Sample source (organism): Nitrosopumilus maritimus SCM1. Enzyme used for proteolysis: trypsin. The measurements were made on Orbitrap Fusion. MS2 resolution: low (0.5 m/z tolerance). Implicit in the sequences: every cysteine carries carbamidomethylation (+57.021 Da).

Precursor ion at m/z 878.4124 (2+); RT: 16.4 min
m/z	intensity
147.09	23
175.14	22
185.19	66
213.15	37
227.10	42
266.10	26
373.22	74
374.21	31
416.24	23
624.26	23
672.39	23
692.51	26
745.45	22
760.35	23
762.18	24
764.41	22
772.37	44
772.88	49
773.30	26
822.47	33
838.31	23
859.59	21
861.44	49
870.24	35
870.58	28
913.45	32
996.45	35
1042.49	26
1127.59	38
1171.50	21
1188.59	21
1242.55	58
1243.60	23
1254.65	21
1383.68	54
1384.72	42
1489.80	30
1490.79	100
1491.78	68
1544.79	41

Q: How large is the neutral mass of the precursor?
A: By the relation M = (m/z − 1.00728) × 2, M is 1754.810 Da.

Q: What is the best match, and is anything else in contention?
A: IVSDVDMHEDIEPEK
Confidence: confident

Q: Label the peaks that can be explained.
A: [(373.22, "y3"), (185.19, "a2"), (1242.55, "y10"), (1383.68, "b12"), (772.37, "y13++"), (1384.72, "b12 isotope"), (1127.59, "y9"), (213.15, "b2"), (870.24, "prec-NH3++"), (996.45, "y8"), (692.51, "b12++"), (760.35, "b7"), (147.09, "y1"), (1243.60, "y10 isotope"), (1254.65, "b11"), (859.59, "y7")]

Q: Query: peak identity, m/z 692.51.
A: The peak at m/z 692.51 is assigned to b12++, which represents the first 12 residues (IVSDVDMHEDIE), charge 2+.